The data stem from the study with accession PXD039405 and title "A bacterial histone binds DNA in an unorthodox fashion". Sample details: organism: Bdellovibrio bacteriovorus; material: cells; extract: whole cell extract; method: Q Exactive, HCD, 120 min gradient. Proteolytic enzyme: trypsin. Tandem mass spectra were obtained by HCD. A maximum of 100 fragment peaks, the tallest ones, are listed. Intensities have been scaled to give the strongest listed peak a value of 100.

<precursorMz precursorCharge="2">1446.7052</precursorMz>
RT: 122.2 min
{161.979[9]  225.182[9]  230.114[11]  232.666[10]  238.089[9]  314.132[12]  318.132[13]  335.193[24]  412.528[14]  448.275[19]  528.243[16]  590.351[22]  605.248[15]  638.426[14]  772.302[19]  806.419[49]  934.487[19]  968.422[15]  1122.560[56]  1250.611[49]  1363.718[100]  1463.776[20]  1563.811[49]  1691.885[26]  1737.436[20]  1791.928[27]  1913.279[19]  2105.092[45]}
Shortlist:
1. SETLDENPSEVQTVLQSTQSEAALTSK 0.90
Formula: C119H198N32O51
Theoretical neutral mass: 2891.3884 Da
Bonds covered: 11 of 26
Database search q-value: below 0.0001
Measured neutral mass: 2891.396 Da
Fragment ions:
- y3, 335.193
- y4, 448.275
- y6, 590.351
- y8, 806.419
- y9, 934.487
- y11, 1122.560
- y12, 1250.611
- y13, 1363.718
- y15, 1563.811
- y16, 1691.885
- b3, 318.132
- b7-NH3, 772.302
- internal-QT, 230.114
- internal-PSE, 314.132